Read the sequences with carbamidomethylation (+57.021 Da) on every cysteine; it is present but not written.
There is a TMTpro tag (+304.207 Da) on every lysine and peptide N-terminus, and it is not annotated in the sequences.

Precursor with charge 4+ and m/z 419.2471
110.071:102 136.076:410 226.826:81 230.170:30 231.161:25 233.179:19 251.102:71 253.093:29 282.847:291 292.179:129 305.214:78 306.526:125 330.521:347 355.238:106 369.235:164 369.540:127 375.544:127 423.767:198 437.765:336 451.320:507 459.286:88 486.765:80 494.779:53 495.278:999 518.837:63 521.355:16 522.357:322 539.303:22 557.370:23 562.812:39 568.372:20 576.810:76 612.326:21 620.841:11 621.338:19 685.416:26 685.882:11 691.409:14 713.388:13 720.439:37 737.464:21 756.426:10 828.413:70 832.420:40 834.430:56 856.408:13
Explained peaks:
imm H	110.071
imm Y	136.076
b1^2+	231.161
internal-HD	253.093
b4^3+	292.179
cleaved tag	305.214
b5^3+	330.521
b3^2+	369.235
b4^2+	437.765
y1	451.320
b5-17^2+	486.765
b5^2+	495.278
y2	522.357
b2-17	557.370
b6^2+	576.810
b7^2+	612.326
y3	685.416
b3-17	720.439
b3	737.464
Peptide: RLYHDYAK
Probability: 99%
Modifications: only the fixed ones
Precursor error: +2.8 ppm
Bonds covered: 6 of 7
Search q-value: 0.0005
Precursor neutral mass: 1672.959 Da

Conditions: Cleavage enzyme: trypsin. Spectrometer: Orbitrap Fusion Lumos.